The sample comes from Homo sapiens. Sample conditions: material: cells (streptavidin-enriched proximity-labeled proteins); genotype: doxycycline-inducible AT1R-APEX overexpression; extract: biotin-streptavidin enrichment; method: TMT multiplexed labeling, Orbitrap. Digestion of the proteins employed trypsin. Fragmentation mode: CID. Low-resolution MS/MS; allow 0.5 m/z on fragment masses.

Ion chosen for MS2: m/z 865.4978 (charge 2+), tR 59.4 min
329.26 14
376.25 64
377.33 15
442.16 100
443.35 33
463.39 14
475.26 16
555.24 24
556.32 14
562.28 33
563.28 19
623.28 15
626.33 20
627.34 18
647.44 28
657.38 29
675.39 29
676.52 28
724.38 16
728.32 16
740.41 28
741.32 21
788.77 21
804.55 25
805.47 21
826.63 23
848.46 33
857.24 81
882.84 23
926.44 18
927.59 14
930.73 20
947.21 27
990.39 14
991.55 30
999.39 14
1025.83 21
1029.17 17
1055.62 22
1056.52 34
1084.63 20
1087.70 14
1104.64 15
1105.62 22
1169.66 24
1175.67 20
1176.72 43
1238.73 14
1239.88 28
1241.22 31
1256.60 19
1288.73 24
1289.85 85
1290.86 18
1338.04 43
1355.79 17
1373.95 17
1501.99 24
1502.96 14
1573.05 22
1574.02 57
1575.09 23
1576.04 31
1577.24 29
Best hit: [+229.1629]-PDIANWELSVK[+229.1629]
Assignment confidence: confident, 99%
Modifications: a TMT 6/10/11-plex tag on the N-terminus and a TMT 6/10/11-plex tag on K11 | Monoisotopic mass: 1728.9816 Da | Error: -0.3 ppm | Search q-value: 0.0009 | Protein: Propionyl-CoA carboxylase alpha chain, mitochondrial (PCCA, P05165) | Neutral mass: 1728.981 Da
Interpreted peaks:
b2 442.16
y1 376.25
y3 562.28
b2 iso1 443.35
y4 675.39
y4-H2O 657.38
b5 740.41
y5 804.55
y9 1288.73
b3 555.24
b7 1055.62
b4 626.33
y8 1175.67
b6 926.44
y2 475.26
y1 iso1 377.33
y7 1104.64
y6 990.39